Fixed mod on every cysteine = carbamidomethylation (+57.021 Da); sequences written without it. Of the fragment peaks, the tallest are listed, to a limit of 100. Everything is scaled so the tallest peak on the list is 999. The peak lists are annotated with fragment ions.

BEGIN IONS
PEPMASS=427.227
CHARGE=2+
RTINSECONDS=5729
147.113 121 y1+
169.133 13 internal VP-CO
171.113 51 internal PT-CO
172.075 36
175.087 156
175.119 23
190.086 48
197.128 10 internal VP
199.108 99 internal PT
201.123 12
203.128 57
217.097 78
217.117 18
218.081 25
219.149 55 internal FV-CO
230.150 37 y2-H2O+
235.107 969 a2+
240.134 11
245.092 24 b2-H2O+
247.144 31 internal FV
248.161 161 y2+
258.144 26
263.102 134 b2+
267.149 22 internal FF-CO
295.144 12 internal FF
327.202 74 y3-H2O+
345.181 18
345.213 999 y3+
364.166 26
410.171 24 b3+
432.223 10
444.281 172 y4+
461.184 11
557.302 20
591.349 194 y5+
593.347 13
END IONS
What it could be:
* DFFVPTK, 0.99
Bonds covered: 5 of 6
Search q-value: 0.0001
Source protein: Fibrinogen C-terminal domain-containing protein (B9G79_06395, A0A1Z3N6X0)
Residues: 54-60

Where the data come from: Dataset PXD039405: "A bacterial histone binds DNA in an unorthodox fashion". Sample conditions: organism: Bdellovibrio bacteriovorus; material: cells; extract: whole cell extract; method: Q Exactive, HCD, 120 min gradient. Proteolysis: trypsin. Fragmentation | HCD.